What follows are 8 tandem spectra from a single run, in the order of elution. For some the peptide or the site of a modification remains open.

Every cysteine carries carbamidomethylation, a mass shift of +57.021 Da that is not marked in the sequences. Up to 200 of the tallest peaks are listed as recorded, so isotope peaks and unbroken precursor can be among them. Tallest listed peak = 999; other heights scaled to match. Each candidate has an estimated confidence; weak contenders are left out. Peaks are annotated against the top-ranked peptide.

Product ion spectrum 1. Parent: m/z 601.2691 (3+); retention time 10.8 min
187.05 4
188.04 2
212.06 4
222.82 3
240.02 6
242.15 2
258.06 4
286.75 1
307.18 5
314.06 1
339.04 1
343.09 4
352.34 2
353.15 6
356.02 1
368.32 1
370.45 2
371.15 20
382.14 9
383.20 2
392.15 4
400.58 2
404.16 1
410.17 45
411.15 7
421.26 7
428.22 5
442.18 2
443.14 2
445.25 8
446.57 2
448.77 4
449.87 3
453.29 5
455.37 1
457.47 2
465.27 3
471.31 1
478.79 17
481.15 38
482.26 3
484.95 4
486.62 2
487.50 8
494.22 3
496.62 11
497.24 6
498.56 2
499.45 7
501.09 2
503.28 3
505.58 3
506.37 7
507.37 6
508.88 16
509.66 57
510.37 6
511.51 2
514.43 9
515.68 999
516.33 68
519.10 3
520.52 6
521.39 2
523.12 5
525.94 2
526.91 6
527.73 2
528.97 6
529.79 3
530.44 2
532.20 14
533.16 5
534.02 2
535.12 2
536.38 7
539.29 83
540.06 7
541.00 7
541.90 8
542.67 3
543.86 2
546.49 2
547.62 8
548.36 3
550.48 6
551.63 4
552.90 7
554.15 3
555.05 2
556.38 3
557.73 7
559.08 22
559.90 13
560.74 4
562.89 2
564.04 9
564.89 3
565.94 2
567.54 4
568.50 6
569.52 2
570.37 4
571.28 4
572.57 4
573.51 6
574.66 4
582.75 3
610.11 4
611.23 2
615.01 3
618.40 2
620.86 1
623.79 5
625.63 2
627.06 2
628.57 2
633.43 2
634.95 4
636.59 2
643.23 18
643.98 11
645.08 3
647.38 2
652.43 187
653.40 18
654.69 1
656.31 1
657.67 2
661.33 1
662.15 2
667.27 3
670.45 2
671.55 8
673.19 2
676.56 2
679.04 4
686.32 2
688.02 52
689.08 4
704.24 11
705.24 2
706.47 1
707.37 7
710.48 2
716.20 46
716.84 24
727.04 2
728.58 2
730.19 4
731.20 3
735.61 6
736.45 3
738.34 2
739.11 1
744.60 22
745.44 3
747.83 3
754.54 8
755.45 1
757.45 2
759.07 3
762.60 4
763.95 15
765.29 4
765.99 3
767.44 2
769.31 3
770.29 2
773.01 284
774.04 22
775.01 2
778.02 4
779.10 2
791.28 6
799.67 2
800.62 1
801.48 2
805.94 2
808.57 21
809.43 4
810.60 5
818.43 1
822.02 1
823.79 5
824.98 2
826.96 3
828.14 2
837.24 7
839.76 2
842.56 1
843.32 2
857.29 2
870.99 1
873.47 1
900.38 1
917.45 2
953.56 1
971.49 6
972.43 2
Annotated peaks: no ion series assigned
Match: no confident match

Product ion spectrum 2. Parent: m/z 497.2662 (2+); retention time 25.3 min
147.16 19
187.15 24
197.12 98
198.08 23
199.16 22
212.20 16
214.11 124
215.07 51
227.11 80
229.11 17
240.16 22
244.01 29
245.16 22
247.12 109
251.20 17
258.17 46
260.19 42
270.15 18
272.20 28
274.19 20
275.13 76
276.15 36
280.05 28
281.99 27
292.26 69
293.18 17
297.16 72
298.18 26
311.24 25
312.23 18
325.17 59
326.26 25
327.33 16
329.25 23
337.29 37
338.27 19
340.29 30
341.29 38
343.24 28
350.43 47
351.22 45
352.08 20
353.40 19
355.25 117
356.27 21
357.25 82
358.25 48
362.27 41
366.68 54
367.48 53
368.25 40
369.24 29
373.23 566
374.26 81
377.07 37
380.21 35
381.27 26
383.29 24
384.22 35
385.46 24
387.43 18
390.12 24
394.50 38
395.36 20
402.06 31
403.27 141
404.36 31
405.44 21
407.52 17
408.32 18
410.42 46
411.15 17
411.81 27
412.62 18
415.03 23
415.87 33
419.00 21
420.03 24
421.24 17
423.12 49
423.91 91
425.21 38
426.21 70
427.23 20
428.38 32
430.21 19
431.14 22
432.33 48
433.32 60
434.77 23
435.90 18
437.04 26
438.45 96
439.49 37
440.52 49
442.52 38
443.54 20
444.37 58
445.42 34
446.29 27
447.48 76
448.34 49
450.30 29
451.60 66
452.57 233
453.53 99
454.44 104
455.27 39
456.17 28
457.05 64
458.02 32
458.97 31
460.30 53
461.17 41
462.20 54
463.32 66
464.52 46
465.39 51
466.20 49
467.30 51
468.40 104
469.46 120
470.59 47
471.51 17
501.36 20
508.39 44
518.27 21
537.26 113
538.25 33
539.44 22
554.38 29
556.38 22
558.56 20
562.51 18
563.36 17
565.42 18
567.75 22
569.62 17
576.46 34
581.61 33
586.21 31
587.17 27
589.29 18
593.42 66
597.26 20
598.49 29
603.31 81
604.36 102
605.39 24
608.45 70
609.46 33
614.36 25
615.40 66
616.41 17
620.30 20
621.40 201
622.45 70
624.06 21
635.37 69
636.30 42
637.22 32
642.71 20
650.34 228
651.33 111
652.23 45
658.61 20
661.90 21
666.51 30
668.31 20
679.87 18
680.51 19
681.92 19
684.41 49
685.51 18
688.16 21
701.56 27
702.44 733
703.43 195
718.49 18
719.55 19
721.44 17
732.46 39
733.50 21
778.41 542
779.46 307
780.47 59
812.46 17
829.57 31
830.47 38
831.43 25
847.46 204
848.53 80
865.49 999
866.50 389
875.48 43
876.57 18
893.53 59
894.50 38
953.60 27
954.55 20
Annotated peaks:
- y3 +PEK, 373.23
- y5 +EI, 615.40
- y6 +S, 702.44
- y7 +Y, 865.49
- b2 +KY, 292.26
- b5 +SEI, 621.40
- b7 +PE, 847.46
- y3-18, 355.25
- y4-18, 468.40
- y6-18, 684.41
- b2-18, 274.19
- b5-18, 603.31
- b5-17, 604.36
- b7-17, 830.47
- y3 13C, 374.26
- b5-17 13C, 605.39
- y5 13C, 616.41
- b5 13C, 622.45
- y6-18 13C, 685.51
- y6 13C, 703.43
- b7-17 13C, 831.43
- b7 13C, 848.53
- y7 13C, 866.50
Match: KYSEIPEK
Confidence: good, 95%
Runners-up: nothing close
Bond coverage: 5 of 7 | Organism: Mesomycoplasma hyopneumoniae

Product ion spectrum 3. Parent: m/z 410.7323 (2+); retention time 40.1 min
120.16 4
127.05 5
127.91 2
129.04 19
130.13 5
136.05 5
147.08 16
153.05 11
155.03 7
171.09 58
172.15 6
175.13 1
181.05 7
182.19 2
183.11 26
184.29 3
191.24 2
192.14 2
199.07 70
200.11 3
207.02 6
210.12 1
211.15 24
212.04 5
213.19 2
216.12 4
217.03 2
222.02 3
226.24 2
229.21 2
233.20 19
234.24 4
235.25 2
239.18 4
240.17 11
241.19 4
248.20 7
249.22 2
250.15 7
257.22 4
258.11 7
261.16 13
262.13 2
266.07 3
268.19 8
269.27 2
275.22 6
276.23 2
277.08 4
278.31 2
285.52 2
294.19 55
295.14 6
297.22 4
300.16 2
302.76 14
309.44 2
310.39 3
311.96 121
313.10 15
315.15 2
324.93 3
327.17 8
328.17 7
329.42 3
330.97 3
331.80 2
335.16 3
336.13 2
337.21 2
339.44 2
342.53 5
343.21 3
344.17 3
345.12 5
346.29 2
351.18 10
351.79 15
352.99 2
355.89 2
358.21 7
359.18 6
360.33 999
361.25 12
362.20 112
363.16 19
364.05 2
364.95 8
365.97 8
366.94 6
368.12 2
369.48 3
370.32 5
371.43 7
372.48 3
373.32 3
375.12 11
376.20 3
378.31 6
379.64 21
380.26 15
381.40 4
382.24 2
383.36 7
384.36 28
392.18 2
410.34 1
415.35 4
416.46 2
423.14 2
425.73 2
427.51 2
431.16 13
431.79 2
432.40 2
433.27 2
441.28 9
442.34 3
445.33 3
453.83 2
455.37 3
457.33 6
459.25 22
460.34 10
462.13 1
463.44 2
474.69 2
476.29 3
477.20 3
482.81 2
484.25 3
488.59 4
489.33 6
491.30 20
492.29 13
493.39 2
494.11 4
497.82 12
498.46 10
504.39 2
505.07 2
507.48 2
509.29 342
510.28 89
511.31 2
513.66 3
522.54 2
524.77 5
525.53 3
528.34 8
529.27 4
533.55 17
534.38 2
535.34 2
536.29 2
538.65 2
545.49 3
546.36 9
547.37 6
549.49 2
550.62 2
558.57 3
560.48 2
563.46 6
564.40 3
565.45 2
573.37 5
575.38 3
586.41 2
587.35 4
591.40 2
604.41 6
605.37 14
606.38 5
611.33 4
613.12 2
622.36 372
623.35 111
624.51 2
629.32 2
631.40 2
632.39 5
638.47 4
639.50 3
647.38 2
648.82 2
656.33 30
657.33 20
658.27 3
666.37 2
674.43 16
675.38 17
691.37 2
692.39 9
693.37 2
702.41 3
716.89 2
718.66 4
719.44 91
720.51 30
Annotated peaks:
- y3 +SQK, 362.20
- y4 +F, 509.29
- y5 +L, 622.36
- y5(2+), 311.96
- y6 +P, 719.44
- y6(2+), 360.33
- b2 +TP, 199.07
- b4 +LF, 459.25
- y4-18, 491.30
- b3-18, 294.19
- b6-18, 656.33
- a2, 171.09
- y3 13C, 363.16
- y4 13C, 510.28
- y5 13C, 623.35
- y6 13C, 720.51
Match: TPLFSQK
Confidence: good, 95%
Runners-up: nothing close
Bond coverage: 4 of 6 | Organism: Mesomycoplasma hyopneumoniae

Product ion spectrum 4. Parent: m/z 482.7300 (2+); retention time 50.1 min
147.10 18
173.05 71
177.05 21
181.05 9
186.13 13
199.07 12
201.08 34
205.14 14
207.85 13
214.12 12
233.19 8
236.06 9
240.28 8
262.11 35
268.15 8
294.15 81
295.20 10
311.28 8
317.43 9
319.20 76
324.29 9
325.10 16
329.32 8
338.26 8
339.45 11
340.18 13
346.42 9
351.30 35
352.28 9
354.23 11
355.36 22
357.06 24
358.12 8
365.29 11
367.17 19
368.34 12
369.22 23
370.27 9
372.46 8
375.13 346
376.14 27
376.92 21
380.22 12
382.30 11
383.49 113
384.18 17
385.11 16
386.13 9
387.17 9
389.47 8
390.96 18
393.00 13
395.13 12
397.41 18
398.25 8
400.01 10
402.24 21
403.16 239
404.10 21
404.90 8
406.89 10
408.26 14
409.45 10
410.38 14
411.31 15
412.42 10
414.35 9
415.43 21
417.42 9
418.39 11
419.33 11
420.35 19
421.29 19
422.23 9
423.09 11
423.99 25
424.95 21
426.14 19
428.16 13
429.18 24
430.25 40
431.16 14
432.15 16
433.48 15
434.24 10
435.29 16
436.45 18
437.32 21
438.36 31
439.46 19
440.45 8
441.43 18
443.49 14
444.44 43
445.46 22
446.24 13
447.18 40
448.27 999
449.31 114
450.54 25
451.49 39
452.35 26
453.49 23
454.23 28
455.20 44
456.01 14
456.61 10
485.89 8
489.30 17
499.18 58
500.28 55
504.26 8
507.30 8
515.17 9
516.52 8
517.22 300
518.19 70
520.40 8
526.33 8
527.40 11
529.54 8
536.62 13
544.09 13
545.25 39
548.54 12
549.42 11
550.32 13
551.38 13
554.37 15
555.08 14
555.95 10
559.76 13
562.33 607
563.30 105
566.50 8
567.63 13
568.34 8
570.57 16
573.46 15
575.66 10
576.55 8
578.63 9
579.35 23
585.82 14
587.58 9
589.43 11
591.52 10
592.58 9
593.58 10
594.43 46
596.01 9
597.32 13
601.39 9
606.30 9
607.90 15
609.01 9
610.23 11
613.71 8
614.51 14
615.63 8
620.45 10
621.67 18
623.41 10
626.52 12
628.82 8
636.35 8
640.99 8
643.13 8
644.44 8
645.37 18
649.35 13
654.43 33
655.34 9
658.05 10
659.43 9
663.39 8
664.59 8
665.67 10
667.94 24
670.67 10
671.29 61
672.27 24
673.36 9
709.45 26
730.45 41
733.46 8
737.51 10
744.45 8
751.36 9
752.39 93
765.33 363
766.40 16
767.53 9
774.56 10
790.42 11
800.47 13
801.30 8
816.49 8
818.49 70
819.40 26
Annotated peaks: no ion series assigned
Match: no confident match

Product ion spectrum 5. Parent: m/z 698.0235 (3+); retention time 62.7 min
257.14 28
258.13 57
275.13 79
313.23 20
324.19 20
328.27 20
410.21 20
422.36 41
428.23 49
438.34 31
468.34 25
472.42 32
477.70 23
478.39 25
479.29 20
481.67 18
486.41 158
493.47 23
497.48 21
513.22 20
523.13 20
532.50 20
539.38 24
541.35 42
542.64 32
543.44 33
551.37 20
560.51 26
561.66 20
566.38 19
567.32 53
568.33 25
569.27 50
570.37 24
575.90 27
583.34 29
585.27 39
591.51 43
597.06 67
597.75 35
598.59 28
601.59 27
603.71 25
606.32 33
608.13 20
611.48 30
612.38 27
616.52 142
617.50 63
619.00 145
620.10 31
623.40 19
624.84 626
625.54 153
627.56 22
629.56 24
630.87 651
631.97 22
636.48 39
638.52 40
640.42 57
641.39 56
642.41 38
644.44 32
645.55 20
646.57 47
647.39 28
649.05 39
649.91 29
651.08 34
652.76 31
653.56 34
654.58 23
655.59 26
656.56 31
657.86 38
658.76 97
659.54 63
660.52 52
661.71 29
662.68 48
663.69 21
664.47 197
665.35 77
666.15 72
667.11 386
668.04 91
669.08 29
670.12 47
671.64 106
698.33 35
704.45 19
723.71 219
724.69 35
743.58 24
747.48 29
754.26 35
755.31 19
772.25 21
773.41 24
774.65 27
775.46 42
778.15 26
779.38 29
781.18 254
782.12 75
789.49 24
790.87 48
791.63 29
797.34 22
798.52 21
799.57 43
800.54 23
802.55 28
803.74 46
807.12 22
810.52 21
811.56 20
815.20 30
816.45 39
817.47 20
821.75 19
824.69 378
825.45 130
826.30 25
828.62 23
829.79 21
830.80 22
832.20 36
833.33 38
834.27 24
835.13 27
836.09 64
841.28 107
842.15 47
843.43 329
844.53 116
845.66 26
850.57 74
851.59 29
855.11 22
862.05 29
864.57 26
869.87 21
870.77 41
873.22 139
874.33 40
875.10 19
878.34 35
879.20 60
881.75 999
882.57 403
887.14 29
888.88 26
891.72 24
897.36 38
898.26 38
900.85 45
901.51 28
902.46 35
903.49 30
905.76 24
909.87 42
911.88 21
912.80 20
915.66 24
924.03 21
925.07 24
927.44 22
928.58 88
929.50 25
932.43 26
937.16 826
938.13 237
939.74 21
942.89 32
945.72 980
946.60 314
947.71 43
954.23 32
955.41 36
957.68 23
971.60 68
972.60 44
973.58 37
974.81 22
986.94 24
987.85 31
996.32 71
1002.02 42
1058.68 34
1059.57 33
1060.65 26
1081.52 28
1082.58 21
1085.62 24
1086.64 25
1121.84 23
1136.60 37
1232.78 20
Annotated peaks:
- y2 +QK, 275.13
- y7, 843.43
- y8 +K, 971.60
- y11(2+) +TFI, 667.11
- y12(2+) +I, 723.71
- y13(2+) +D, 781.18
- y14(2+) +S, 824.69
- y15(2+) +N, 881.75
- y16(2+) +Q, 945.72
- y16(3+), 630.87
- y17(3+) +T, 664.47
- b11(2+), 625.54
- y8(2+) or y4-17, 486.41
- y10(2+) or b11-18(2+), 616.52
- y7 13C, 844.53
- y8 13C, 972.60
Match: TTQNSDITFIKPENLDQK
Confidence: firm, 99%
Runners-up: nothing close
Bond coverage: 10 of 17 | Organism: Mesomycoplasma hyopneumoniae

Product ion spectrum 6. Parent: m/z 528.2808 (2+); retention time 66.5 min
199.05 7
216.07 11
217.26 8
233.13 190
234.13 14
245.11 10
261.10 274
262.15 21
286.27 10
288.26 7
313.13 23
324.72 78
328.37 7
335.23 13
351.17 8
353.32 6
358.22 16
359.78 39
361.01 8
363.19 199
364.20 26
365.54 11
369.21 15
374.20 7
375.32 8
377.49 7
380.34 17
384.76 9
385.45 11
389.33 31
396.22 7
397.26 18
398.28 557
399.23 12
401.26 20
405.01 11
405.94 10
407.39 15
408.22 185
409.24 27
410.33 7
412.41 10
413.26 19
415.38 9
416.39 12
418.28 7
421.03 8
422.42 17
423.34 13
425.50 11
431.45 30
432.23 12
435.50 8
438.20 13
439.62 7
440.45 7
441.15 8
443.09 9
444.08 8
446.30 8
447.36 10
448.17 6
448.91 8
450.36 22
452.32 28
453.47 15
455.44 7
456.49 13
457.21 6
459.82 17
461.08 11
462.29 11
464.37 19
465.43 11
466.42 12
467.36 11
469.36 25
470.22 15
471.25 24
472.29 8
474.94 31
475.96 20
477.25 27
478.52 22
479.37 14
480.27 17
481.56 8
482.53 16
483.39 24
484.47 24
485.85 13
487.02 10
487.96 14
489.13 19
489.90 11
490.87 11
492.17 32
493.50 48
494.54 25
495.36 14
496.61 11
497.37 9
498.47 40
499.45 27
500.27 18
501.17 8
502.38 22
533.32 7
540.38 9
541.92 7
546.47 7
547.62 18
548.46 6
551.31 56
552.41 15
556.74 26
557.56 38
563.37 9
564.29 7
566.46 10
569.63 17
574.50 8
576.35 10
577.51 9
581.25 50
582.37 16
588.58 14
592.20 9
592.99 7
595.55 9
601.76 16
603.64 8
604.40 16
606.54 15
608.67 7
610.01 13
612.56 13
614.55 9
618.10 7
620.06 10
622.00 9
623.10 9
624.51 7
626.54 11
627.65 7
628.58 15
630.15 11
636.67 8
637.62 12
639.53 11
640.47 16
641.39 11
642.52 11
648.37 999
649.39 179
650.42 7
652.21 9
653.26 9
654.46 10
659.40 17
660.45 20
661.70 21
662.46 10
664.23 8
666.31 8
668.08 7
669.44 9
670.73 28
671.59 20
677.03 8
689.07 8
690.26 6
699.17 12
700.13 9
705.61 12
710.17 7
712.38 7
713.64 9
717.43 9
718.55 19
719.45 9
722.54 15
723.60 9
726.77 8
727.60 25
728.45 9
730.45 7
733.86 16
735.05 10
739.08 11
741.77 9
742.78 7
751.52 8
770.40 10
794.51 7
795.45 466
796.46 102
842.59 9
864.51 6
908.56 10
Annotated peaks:
- y2 +SR, 262.15
- y3 +T, 363.19
- y5 +ST, 551.31
- y6 +P, 648.37
- y6(2+), 324.72
- y7 +F, 795.45
- y7(2+), 398.28
- b2 +FL, 261.10
- b3 +F, 408.22
- a2, 233.13
- a4, 477.25
- y3 13C, 364.20
- b3 13C, 409.24
- y5 13C, 552.41
- y6 13C, 649.39
- y7 13C, 796.46
Match: FLFPSTTSR
Confidence: good, 90%
Runners-up: nothing close
Bond coverage: 5 of 8 | Organism: Mesomycoplasma hyopneumoniae

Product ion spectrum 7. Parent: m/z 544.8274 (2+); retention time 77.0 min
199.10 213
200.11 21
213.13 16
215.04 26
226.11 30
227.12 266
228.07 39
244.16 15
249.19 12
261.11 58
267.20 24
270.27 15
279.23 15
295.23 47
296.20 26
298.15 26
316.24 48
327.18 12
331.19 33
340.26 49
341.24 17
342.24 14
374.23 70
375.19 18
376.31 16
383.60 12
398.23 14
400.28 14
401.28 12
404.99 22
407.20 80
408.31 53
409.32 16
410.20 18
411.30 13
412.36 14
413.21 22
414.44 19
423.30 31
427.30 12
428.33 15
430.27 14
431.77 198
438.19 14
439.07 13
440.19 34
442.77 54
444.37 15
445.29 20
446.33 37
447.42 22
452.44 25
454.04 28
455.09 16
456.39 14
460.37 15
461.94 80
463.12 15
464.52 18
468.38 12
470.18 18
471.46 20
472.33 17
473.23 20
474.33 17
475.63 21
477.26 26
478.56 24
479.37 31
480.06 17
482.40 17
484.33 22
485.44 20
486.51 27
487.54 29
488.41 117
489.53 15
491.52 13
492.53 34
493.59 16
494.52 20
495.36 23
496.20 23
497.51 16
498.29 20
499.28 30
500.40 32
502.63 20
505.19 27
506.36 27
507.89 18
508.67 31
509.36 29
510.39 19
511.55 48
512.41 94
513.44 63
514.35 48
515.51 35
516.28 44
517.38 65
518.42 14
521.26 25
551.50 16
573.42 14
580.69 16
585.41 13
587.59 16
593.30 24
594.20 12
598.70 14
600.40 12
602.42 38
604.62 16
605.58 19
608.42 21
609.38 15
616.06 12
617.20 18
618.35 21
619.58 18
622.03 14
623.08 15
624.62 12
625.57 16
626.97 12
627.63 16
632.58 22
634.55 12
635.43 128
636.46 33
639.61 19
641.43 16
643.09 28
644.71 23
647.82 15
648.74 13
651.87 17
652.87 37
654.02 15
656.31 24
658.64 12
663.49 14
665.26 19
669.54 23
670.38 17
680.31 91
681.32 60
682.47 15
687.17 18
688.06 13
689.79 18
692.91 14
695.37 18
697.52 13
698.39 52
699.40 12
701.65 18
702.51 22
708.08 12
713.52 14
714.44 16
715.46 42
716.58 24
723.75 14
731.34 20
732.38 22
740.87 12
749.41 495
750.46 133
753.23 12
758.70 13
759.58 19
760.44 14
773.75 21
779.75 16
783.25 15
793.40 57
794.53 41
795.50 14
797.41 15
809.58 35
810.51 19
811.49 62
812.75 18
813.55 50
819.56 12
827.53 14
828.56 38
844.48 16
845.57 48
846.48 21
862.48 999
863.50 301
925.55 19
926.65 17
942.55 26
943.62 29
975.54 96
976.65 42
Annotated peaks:
- y2 +NK, 261.11
- y3 +L, 374.23
- y4 +F, 521.26
- y5 +N, 635.43
- y6 +N, 749.41
- y7 +I, 862.48
- y7(2+), 431.77
- y8 +L, 975.54
- y8(2+), 488.41
- b2 +IL, 227.12
- b3 +I, 340.26
- b6 +NNF, 715.46
- b7 +L, 828.56
- b8 +N, 942.55
- y5-17, 618.35
- y6-17, 732.38
- b6-17, 698.39
- b7-17, 811.49
- a2, 199.10
- y3 13C, 375.19
- y5 13C, 636.46
- b6-17 13C, 699.40
- b6 13C, 716.58
- y6 13C, 750.46
- y7 13C, 863.50
- y8 13C, 976.65
Match: ILINNFLNK
Confidence: firm, 99%
Runners-up: nothing close
Bond coverage: 8 of 8 | Organism: Mesomycoplasma hyopneumoniae

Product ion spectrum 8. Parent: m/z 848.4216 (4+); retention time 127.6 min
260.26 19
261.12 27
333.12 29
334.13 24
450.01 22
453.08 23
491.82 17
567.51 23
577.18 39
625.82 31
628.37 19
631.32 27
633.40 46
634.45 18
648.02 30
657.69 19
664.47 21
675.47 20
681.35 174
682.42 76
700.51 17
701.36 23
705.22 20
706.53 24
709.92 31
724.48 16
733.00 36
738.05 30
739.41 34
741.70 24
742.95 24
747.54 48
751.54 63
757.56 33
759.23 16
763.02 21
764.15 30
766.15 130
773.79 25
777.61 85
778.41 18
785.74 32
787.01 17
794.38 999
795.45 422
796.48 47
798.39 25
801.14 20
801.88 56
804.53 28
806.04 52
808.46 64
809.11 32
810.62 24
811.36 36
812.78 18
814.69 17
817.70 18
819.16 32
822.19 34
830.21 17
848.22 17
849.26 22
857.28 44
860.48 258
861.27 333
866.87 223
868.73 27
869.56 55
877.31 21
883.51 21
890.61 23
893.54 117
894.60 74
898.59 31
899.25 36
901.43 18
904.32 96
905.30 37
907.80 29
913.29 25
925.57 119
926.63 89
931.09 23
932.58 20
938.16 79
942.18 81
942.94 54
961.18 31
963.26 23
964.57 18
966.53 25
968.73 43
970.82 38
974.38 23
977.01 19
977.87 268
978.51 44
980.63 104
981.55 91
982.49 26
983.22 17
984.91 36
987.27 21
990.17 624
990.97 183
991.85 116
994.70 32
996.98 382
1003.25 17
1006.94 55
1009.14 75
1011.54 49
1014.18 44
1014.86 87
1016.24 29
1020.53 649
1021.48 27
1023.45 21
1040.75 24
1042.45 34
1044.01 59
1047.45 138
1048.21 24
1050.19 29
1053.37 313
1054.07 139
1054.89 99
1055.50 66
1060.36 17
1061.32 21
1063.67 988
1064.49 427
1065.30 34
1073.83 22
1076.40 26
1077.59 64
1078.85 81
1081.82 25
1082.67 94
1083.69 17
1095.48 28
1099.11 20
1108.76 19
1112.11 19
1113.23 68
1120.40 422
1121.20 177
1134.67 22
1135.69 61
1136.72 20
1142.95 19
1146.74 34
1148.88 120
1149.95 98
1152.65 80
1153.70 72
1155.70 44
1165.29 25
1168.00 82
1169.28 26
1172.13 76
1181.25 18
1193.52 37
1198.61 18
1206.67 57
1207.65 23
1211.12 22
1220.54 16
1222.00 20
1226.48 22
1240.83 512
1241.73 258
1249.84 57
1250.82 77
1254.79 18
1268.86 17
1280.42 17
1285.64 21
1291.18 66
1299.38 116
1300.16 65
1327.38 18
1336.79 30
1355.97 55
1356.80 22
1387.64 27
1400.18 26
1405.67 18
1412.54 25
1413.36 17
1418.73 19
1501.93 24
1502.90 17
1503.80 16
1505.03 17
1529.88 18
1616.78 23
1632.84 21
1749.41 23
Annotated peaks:
- y3 +VSK, 333.12
- y6 +NYA, 681.35
- y7 +I, 794.38
- y8 +V, 893.54
- y9 +S, 980.63
- y10 +D, 1095.48
- y11 +G, 1152.65
- b15(2+), 925.57
- b16(2+) +E, 990.17
- b17(2+) +F, 1063.67
- b18(2+) +L, 1120.40
- b19(2+) +G, 1148.88
- b19(3+), 766.15
- b22(2+) +DSV, 1299.38
- b23(3+) +I, 904.32
- b24(3+) +N, 942.18
- b26(3+) +YA, 1020.53
- b27(3+) +V, 1053.37
- b21-18(2+), 1240.83
- y6 13C, 682.42
- y7 13C, 795.45
- y8 13C, 894.60
- y11 13C, 1153.70
Match: SYNFINPDKPHYEMLEFLGDSVINYAVSK
Confidence: fair, 80%
Runners-up: nothing close

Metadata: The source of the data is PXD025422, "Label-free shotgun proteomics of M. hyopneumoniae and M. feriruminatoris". Species in the dataset: Mesomycoplasma hyopneumoniae 232 and Mycoplasma feriruminatoris. Whole-proteome label-free shotgun comparison of a slow-growing mycoplasma (M. hyopneumoniae) and a fast-growing one (M. feriruminatoris) to study proteome features linked to growth rate. Cells of each species were grown in their own medium, lysed with urea or SDS buffer, with two biological replicates per condition and species. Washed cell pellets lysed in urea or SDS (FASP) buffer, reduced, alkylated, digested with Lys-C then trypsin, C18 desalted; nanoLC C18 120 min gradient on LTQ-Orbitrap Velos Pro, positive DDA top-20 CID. Sample conditions: strain: 232; material: cells; medium: Hayflick medium without glucose with 0.5% sodium pyruvate; time: 48 h growth. Peptides were produced with trypsin as the protease. The instrument was LTQ Orbitrap Velos, and the fragmentation method was CID. Fragment tolerance: 0.5 m/z.